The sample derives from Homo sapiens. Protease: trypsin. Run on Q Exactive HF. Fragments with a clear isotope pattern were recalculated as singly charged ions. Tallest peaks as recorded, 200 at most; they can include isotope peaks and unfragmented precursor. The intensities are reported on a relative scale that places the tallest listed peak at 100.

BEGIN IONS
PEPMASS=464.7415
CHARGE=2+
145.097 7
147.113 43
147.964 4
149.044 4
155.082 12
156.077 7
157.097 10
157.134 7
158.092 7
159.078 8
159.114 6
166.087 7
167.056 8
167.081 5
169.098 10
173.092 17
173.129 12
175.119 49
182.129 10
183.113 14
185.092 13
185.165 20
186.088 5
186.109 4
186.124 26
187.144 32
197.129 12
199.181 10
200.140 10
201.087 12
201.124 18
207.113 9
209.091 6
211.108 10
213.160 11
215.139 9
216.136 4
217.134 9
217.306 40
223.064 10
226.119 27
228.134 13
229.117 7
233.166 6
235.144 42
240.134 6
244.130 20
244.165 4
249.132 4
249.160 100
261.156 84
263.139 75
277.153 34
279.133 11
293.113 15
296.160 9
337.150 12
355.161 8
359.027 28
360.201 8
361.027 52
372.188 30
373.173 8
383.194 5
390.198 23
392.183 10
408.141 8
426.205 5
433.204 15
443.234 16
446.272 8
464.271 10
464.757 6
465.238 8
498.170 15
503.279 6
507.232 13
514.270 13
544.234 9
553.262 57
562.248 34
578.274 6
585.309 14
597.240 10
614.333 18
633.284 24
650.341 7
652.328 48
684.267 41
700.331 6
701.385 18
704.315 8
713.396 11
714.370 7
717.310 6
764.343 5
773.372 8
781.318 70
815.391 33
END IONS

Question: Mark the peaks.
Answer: 147.113 [y1+] | 244.130 [y2-NH3+] | 249.160 [a2+] | 261.156 [y2+] | 277.153 [b2+] | 372.188 [y3-H2O+] | 373.173 [y3-NH3+] | 390.198 [y3+] | 392.183 [int VYE] | 426.205 [int YVY] | 553.262 [y4+] | 652.328 [y5+] | 815.391 [y6+]

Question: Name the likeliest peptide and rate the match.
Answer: IYVYENK, secure

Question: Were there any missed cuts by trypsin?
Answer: Zero missed sites.

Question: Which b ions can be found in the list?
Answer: b2.

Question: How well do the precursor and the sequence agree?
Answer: With a calculated m/z of 464.7424, the error comes to -1.9 ppm.